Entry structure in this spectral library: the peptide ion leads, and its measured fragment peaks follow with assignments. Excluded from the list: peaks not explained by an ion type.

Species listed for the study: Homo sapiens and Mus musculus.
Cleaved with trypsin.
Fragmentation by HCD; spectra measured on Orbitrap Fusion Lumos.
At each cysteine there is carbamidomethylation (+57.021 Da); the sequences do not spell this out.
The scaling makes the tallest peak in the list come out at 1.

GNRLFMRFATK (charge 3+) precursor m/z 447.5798
147.113; 0.81 y(1)
230.150; 0.12 y(2)-H2O
248.161; 0.56 y(2)
328.173; 0.24 b(3)
424.235; 0.08 b(4)-NH3
429.725; 0.12 b(7)-NH3++
438.238; 0.50 b(7)++
441.257; 0.12 b(4)
441.577; 0.21 parent-H2O+++
498.276; 0.11 y(8)-H2O++
511.772; 0.30 b(8)++
547.290; 0.69 b(9)++
588.323; 0.15 b(5)
588.808; 0.76 b(10)-H2O++
597.814; 1.00 b(10)++
605.341; 0.10 y(5)-NH3
719.367; 0.10 b(6)
736.383; 0.13 y(6)-NH3
858.439; 0.12 b(7)-NH3
P(correct): 99%

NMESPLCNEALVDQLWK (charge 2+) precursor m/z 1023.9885
147.113; 0.13 y(1)
159.092; 0.13 imm W
218.096; 0.24 a(2)
229.065; 0.10 b(2)-NH3
244.093; 0.10 internal NE
246.091; 0.46 b(2)
315.131; 0.17 internal NEA
333.193; 0.28 y(2)
357.177; 0.07 internal DQL
358.108; 0.11 b(3)-NH3
375.134; 0.41 b(3)
445.140; 0.07 b(4)-NH3
446.277; 0.12 y(3)
462.167; 0.14 b(4)
574.336; 0.16 y(4)
614.261; 0.08 internal PLCNE
685.298; 0.08 internal PLCNEA
689.362; 0.39 y(5)
788.431; 0.29 y(6)
793.406; 0.31 y(13)++
836.921; 0.13 y(14)++
901.515; 0.27 y(7)
972.551; 0.31 y(8)
1101.594; 0.20 y(9)
1215.636; 0.36 y(10)
1375.666; 0.45 y(11)
1585.802; 1.00 y(13)
1672.834; 0.42 y(14)
P(correct): 99%

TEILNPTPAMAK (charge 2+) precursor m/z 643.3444
147.113; 0.07 y(1)
199.181; 0.07 internal IL-CO
203.103; 0.18 a(2)
218.150; 0.05 y(2)
227.175; 0.06 internal IL
231.098; 0.72 b(2)
326.171; 0.04 b(3)-H2O
341.218; 0.07 internal ILN
344.182; 0.45 b(3)
349.190; 0.04 y(3)
457.266; 0.08 b(4)
517.280; 0.37 y(5)
569.274; 0.04 internal PTPAMA
571.308; 0.03 b(5)
618.324; 0.07 y(6)
697.373; 0.07 y(7)-H2O
715.380; 1.00 y(7)
812.395; 0.06 y(8)-NH3
829.423; 0.59 y(8)
942.506; 0.44 y(9)
1055.590; 0.18 y(10)
P(correct): 99%

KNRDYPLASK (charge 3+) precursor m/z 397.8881
147.113; 0.87 y(1)
216.135; 0.23 y(2)-H2O
234.145; 1.00 y(2)
249.128; 0.28 b(4)-NH3++
258.162; 0.19 y(5)++
305.182; 0.60 y(3)
330.659; 0.19 b(5)-NH3++
369.214; 0.20 internal PLAS
379.186; 0.23 b(6)-NH3++
386.177; 0.18 internal NRD
418.268; 0.28 y(4)
444.245; 0.41 b(7)++
497.246; 0.42 b(4)-NH3
514.273; 0.24 b(4)
515.319; 0.62 y(5)
532.283; 0.44 y(9)++
549.240; 0.34 internal NRDY
660.311; 0.84 b(5)-NH3
677.340; 0.37 b(5)
P(correct): 99%

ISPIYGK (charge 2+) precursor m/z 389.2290
147.113; 0.09 y(1)
157.097; 0.03 internal SP-CO
167.082; 0.01 internal SP-H2O
173.129; 0.45 a(2)
183.149; 0.32 internal PI-CO
185.092; 0.03 internal SP
186.124; 0.04 y(2)-H2O
201.124; 0.25 b(2)
204.135; 0.23 y(2)
211.144; 0.24 internal PI
249.160; 0.02 internal IY-CO
277.155; 0.01 internal IY
280.166; 0.04 b(3)-H2O
289.172; 0.62 y(5)++
298.177; 0.08 b(3)
332.688; 0.03 y(6)++
349.188; 0.03 y(3)-H2O
367.198; 1.00 y(3)
374.208; 0.12 internal PIY
431.230; 0.06 internal PIYG
461.240; 0.04 internal SPIY
480.283; 0.29 y(4)
577.335; 0.73 y(5)
646.357; 0.03 y(6)-H2O
664.367; 0.33 y(6)
P(correct): 99%